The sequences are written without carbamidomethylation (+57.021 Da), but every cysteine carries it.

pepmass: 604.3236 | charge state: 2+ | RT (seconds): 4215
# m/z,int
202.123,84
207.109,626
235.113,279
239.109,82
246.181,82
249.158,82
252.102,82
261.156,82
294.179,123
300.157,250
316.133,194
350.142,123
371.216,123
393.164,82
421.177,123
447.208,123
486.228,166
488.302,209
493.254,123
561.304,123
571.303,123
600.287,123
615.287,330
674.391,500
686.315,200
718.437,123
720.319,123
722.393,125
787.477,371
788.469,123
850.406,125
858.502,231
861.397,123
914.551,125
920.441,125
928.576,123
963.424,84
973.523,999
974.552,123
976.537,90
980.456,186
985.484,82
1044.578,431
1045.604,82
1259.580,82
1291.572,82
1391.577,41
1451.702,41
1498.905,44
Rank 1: YADALWEIVK
ID confidence: 99%
Mods: none
Intensity explained: 45%
Cleavages seen: 7 of 9
Stretches of unproven order: E7-I8, V9-K10
Ions assigned:
- a2, 207.109
- y2, 246.181
- int. DAL, 300.157
- b4, 421.177
- y4, 488.302
- y5, 674.391
- y6, 787.477
- y7, 858.502
- y8, 973.523
- y9, 1044.578

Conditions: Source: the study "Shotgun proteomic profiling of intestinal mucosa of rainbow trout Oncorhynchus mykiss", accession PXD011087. The sample comes from Oncorhynchus mykiss. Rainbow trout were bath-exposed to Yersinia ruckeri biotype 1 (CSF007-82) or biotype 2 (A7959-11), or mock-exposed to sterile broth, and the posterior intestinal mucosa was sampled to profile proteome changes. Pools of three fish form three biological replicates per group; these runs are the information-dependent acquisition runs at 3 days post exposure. Sample conditions: material: posterior intestinal mucosa; treatment: Yersinia ruckeri biotype 1 (CSF007-82) bath exposure; time: 3 days post exposure; extract: FASP tryptic digest. The proteins underwent trypsin digestion. Source instrument: TripleTOF 5600.